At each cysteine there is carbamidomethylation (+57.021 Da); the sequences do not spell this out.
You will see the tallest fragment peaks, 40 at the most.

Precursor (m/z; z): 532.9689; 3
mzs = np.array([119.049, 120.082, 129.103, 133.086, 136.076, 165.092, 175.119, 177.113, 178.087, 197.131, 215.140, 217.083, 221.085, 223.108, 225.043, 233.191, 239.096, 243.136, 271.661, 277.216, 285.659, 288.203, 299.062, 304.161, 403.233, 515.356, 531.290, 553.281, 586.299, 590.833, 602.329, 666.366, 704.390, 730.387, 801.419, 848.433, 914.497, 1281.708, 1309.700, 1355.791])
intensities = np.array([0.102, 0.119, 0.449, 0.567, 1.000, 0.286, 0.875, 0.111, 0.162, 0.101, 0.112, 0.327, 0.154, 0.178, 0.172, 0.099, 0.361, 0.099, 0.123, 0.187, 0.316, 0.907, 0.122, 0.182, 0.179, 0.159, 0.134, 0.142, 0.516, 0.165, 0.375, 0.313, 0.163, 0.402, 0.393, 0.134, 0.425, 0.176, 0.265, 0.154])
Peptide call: RRQELIAQANEIR
Confidence: firm, 99%
Formula: C66H117N25O21
Precursor neutral mass: 1595.885 Da
Identified fragments: 175.119 = y1, 215.140 = EL-CO internal, 243.136 = EL internal, 285.659 = b4²⁺, 288.203 = y2, 531.290 = y4, 553.281 = b4-NH3, 590.833 = b10²⁺, 602.329 = y5, 666.366 = b5-NH3, 730.387 = y6, 801.419 = y7, 914.497 = y8, 1281.708 = a11, 1309.700 = b11

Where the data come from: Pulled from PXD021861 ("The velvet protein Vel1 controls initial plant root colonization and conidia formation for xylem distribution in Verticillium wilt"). This one is from Verticillium dahliae JR2. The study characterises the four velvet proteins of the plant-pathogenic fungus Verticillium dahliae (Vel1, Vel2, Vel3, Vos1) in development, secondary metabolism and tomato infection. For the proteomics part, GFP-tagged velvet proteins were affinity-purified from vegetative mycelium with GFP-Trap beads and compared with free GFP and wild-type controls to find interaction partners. Sample conditions: strain: JR2; material: mycelium; medium: potato dextrose medium; time: 72 h growth; extract: GFP-Trap affinity pull-down. The digesting enzyme was trypsin. Spectra were acquired on Q Exactive HF. Fragment peaks have been charge-reduced to 1+ wherever their charge could be determined.